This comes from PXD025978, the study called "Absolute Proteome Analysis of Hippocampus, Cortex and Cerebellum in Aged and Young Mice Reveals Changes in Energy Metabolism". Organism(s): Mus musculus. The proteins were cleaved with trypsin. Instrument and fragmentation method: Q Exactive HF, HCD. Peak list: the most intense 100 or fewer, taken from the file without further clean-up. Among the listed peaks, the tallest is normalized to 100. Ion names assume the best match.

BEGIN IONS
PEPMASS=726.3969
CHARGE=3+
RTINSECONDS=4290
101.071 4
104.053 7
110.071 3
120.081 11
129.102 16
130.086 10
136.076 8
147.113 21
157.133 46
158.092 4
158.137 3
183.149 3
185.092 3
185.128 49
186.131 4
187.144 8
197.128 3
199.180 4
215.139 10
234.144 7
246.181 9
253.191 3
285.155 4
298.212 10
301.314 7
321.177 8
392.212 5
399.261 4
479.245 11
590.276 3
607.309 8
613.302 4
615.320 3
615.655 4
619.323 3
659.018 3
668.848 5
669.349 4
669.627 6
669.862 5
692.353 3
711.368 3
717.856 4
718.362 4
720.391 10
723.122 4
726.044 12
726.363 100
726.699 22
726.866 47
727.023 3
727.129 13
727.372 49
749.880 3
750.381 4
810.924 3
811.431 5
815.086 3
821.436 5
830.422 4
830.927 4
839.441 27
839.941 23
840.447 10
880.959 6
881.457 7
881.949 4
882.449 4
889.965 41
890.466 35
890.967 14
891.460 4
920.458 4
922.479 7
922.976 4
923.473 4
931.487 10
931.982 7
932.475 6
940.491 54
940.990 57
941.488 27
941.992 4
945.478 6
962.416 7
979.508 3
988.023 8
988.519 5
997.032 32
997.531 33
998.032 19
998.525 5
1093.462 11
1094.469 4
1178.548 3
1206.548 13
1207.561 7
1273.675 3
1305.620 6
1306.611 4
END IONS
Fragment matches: y1 = 147.113 | y2 = 234.144 | y3 = 321.177 | y4 = 392.212 | y5 = 479.245 | y6 = 607.309 | y7 = 720.391 | y8 = 821.436 | y15++ = 810.924 | y16++ = 839.441 | y17++ = 889.965 | y18++ = 940.491 | y19++ = 997.032 | b2 = 185.128 | b3 = 298.212 | b4 = 399.261 | y1-H2O = 129.102 | y1-NH3 = 130.086 | y6-NH3 = 590.276 | y9-H2O = 931.487 | y17-H2O++ = 880.959 | y17-NH3++ = 881.457 | y19-H2O++ = 988.023 | a2 = 157.133 | int LT-CO = 187.144 | int LT-H2O = 197.128 | int LT = 215.139 | immonium Q = 101.071 | a2 isotope = 158.137 | b2 isotope = 186.131 | y15++ isotope = 811.431 | y16++ isotope = 839.941 | y16++ 2nd isotope = 840.447 | y17++ isotope = 890.466 | y17++ 2nd isotope = 890.967 | y18++ isotope = 940.990 | y18++ 2nd isotope = 941.488 | y18++ 3rd isotope = 941.992 | y19-H2O++ isotope = 988.519 | y19++ isotope = 997.531 | y19++ 2nd isotope = 998.032 | y19++ 3rd isotope = 998.525
Best candidate: ALLTTGSLRVSEQTLQSASSK
Match probability: 99%
Mods: none | Calculated monoisotopic mass: 2176.1699 Da | Intensity explained: 58% | Cleavages seen: 13 of 20 | Protein match: Synaptojanin-1 (Synj1, Q8CHC4)